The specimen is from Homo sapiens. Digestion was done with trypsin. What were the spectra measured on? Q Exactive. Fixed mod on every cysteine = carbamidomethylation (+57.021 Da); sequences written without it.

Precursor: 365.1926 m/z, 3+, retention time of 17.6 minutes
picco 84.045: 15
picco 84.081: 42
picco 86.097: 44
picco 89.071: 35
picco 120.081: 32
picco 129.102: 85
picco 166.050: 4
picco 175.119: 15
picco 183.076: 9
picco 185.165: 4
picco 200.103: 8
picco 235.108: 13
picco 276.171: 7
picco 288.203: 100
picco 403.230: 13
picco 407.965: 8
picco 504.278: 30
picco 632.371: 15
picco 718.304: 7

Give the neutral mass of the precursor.
The calculation (m/z − 1.00728) × 3 returns 1092.556 Da.

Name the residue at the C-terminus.
R (arginine).

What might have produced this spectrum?
AQDFKTDLR (confident)

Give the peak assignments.
- y1, 175.12
- y2, 288.20
- y3, 403.23
- y4, 504.28
- y5, 632.37
- b2, 200.10
- b2-NH3, 183.08
- internal FK, 276.17
- Q-NH3 immonium, 84.05
- K-NH3 immonium, 84.08
- L/I immonium, 86.10
- F immonium, 120.08

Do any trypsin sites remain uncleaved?
After K5; 1 in total.

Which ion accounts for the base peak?
m/z 288.203 corresponds to y2, i.e. the last 2 residues (LR), charge 1+.